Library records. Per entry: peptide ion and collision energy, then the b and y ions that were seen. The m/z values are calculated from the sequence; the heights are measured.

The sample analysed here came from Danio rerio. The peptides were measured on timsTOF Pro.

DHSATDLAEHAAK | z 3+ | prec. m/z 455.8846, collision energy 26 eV
213.627 (13) y4++
218.150 (11) y2
253.093 (100) b2
278.148 (17) y5++
289.187 (32) y3
313.666 (14) y6++
314.122 (11) b6++
340.125 (24) b3
370.208 (59) y7++
411.162 (29) b4
426.246 (43) y4
478.246 (21) y9++
512.210 (14) b5
513.764 (15) y10++
539.233 (15) b10++
555.289 (28) y5
557.280 (25) y11++
574.752 (14) b11++
610.271 (10) b12++
626.326 (39) y6
627.237 (42) b6
739.410 (8) y7
740.321 (7) b7
811.358 (14) b8
854.437 (4) y8
940.401 (13) b9
955.484 (9) y9
1026.521 (3) y10

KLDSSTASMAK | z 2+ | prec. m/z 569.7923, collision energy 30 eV
218.150 (16) y2
349.190 (48) y3
436.222 (91) y4
444.245 (53) b4
507.260 (73) y5
608.307 (36) y6
632.325 (34) b6
695.339 (61) y7
703.362 (33) b7
782.371 (100) y8
790.394 (16) b8
897.398 (83) y9
921.435 (73) b9
992.472 (14) b10
1010.482 (17) y10

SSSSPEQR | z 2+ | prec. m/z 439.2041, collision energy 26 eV
446.188 (20) b5
529.273 (61) y4
575.231 (47) b6
616.305 (100) y5
703.289 (31) b7
703.337 (9) y6
790.369 (23) y7

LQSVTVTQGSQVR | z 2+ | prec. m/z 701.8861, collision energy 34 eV
242.150 (56) b2
329.182 (100) b3
489.278 (9) y4
529.298 (31) b5
546.299 (45) y5
628.366 (44) b6
674.358 (55) y6
775.406 (82) y7
874.474 (75) y8
914.494 (24) b9
975.522 (30) y9
1074.590 (20) y10
1161.622 (35) y11

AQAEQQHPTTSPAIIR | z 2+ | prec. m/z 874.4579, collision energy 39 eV
288.203 (16) y2
400.183 (69) b4
528.241 (31) b5
569.377 (87) y5
656.300 (86) b6
656.409 (51) y6
793.359 (100) b7
858.504 (29) y8
955.557 (61) y9
991.459 (14) b9
1092.616 (27) y10
1347.629 (31) b13

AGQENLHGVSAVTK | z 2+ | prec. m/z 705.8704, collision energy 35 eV
248.160 (32) y2
257.124 (18) b3
347.229 (33) y3
386.167 (42) b4
418.266 (29) y4
500.210 (51) b5
505.298 (29) y5
604.366 (23) y6
613.294 (34) b6
661.388 (40) y7
750.353 (12) b7
798.447 (100) y8
807.374 (15) b8
906.443 (24) b9
911.531 (19) y9
993.475 (7) b10
1025.574 (8) y10
1064.512 (27) b11
1154.616 (38) y11
1163.580 (20) b12
1282.675 (6) y12

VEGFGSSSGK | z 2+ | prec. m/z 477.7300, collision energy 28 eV
204.134 (4) y2
229.118 (7) b2
286.140 (13) b3
291.166 (19) y3
378.198 (23) y4
465.230 (22) y5
522.252 (67) y6
577.262 (8) b6
669.320 (13) y7
726.342 (100) y8
855.384 (22) y9

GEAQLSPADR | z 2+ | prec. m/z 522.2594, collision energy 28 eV
258.108 (5) b3
290.146 (3) y2
361.183 (10) y3
386.167 (18) b4
458.236 (29) y4
499.251 (7) b5
545.268 (100) y5
586.283 (4) b6
658.352 (35) y6
683.336 (2) b7
786.410 (11) y7
857.448 (13) y8

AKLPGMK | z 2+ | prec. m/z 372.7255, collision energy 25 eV
278.153 (22) y2
313.223 (27) b3
335.175 (37) y3
410.276 (15) b4
432.228 (100) y4
467.298 (8) b5
545.312 (23) y5
598.338 (14) b6
673.407 (12) y6

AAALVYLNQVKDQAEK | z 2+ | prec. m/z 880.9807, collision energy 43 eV
214.119 (67) b3
327.203 (39) b4
347.193 (32) y3
426.271 (21) b5
475.251 (60) y4
589.334 (100) b6
590.278 (29) y5
702.419 (24) b7
718.373 (26) y6
816.461 (12) b8
817.441 (22) y7
944.520 (6) b9
945.500 (13) y8
1043.588 (6) b10
1059.543 (46) y9
1172.627 (22) y10
1286.710 (7) b12
1335.690 (6) y11
1434.759 (24) y12

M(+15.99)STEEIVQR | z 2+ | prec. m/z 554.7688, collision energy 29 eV
235.075 (19) b2
303.178 (32) y2
336.122 (26) b3
402.246 (56) y3
465.165 (36) b4
515.330 (100) y4
594.208 (23) b5
644.373 (59) y5
707.292 (11) b6
773.415 (26) y6
806.360 (16) b7
874.463 (34) y7
934.419 (4) b8
961.495 (20) y8

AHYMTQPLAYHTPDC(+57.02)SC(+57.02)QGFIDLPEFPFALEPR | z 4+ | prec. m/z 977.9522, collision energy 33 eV
272.172 (74) y2
401.214 (84) y3
415.187 (53) b7++
415.232 (87) y7++
471.729 (85) b8++
488.766 (97) y8++
503.207 (66) b4
514.298 (63) y4
585.336 (68) y5
601.814 (100) y10++
707.832 (60) b12++
732.313 (66) b6
732.404 (71) y6
772.411 (15) y13++
829.457 (32) y7
845.946 (58) y14++
893.887 (66) b15++
937.403 (42) b16++
942.450 (32) b8
976.525 (15) y8
1017.419 (73) b17++
1109.959 (15) b19++
1183.493 (34) b20++
1202.620 (15) y10
1240.035 (15) b21++
1297.548 (35) b22++
1298.596 (89) y22++
1354.091 (79) b23++
1540.672 (18) b26++
1540.718 (63) y26++

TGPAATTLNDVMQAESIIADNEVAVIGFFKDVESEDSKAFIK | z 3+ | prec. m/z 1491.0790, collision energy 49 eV
347.218 (71) y6++
398.203 (100) b5
407.265 (33) y3
499.251 (14) b6
600.299 (49) b7
693.429 (71) y6
713.383 (57) b8
827.426 (60) b9
895.454 (32) y15++
1024.531 (29) y9
1172.562 (16) b12
1367.669 (14) y12
1500.700 (30) b15

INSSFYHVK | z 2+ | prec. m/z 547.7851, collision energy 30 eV
228.134 (64) b2
246.181 (44) y2
315.166 (44) b3
383.240 (98) y3
546.303 (53) y4
693.372 (83) y5
780.404 (72) y6
849.389 (53) b7
867.436 (100) y7
981.479 (56) y8